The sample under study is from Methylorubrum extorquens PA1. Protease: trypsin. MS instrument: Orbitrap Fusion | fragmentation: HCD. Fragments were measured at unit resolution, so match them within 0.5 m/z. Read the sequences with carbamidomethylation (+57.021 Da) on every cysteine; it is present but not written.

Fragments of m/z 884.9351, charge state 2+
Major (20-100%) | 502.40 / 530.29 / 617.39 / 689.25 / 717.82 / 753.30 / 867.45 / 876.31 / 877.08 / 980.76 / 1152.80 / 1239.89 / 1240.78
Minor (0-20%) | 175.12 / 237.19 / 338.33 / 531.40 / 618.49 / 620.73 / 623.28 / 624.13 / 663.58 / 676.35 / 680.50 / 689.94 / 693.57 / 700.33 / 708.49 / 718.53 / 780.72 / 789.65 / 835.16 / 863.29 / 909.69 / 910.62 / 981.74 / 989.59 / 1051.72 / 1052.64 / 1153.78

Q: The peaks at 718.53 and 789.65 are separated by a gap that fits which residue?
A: A gap of 71.12 fits alanine (A), residue mass 71.04.

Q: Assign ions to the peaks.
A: y1 +R 175.12, y2 +Y 338.33, y5 +NKL 693.57, y6 +S 780.72, y7 +E 909.69, y8 +A 980.76, y9 +A 1051.72, y10 +T 1152.80, y11 +S 1239.89, y11++ 620.73, y12++ +H 689.25, y13++ +G 717.82, y14++ +A 753.30, b5 530.29, b6 +S 617.39, b7 +T 718.53, b8 +A 789.65, b10 +AE 989.59, b7-H2O 700.33, a2 237.19, a5 502.40, parent-H2O++ 876.31, b5 isotope 531.40, b6 isotope 618.49, y8 isotope 981.74, y9 isotope 1052.64, y10 isotope 1153.78, y11 isotope 1240.78

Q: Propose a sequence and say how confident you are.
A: TYAGHSTAAESNKLYR
Match confidence: near certain

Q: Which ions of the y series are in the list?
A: y1, y2, y5, y6, y7, y8, y9, y10, y11, y12, y13 and y14.